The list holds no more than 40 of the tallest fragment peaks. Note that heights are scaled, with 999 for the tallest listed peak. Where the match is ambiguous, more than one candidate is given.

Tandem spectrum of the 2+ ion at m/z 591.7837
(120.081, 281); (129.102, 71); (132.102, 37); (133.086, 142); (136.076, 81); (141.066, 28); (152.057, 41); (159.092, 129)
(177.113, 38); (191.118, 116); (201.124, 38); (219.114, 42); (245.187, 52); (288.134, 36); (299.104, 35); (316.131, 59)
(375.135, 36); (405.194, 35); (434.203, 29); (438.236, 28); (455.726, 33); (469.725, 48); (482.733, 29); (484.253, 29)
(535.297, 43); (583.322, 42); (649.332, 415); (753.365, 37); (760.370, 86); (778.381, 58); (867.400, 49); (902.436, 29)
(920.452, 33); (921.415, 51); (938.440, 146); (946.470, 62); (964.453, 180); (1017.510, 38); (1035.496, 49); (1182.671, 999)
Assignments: y(6) 649.332, Imm-F 120.081, y(8) 964.453, Imm-W 159.092, a(2) 191.118, y(7)-H2O 760.370, y(7) 778.381, y(9) 1035.496, b(2) 219.114, b(3) 405.194, int(PNGSK) 484.253, y(8)++ 482.733, y(4) 438.236
Likeliest peptide: FAWEPNGSKF - 0.99
Chemical formula: C57H75N13O15 | Calculated monoisotopic mass: 1181.5506 Da | Mass error: +1.9 ppm | Explained intensity: 39% | Bond coverage: 5 of 9 | Source protein: Eukaryotic translation initiation factor 3 subunit B (EIF3B, P55884) | Taxon: Homo sapiens | Order not shown by the fragments: P5-N6, G7-F10

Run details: Sample organism: Homo sapiens. The sample: material: primary tumor tissue (colon); clinical group: colorectal adenocarcinoma; extract: HLA class I peptides (W6/32 immunoprecipitation). Sample preparation did not include digestion with a protease. Which instrument? Orbitrap Ascend.